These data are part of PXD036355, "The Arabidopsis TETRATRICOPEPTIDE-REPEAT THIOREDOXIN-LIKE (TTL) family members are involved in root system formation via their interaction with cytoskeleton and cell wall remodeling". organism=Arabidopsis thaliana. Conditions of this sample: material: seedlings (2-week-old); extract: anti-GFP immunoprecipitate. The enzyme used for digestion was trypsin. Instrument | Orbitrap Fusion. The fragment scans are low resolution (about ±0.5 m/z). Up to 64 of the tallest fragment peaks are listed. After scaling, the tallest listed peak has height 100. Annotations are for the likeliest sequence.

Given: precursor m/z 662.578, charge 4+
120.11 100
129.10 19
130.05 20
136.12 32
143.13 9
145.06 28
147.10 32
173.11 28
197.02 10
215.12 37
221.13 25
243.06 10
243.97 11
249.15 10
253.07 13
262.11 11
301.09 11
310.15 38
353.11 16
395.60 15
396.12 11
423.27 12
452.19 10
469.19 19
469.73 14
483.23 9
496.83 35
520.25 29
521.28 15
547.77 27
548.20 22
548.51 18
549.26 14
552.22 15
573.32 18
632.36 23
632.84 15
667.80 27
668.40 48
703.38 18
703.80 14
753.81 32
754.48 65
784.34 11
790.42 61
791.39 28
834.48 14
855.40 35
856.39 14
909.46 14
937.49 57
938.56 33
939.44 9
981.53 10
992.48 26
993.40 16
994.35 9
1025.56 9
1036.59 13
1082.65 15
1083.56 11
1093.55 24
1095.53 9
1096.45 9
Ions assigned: {"120.11": "imm(F)", "129.10": "y(1)-H2O", "136.12": "imm(Y)", "147.10": "y(1)", "221.13": "b(3)^2", "253.07": "b(2)", "310.15": "y(2)", "423.27": "y(3)", "496.83": "y(8)^2", "552.22": "y(4)", "632.36": "y(11)^2", "667.80": "y(12)^2", "703.38": "y(13)^2 or y(19)^3", "753.81": "y(14)^2", "855.40": "y(7)", "856.39": "y(7) isotope", "992.48": "y(8)", "993.40": "y(8) isotope", "1093.55": "y(9)"}
Putative peptide: DHM[Carbamidomethyl]VLLEFVTAAGITHGMDELYK - very weak; or DHMVLLE[Carbamidomethyl]FVTAAGITHGMDELYK - very weak
These differ only in where the modification sits.
Measured neutral mass: 2646.283 Da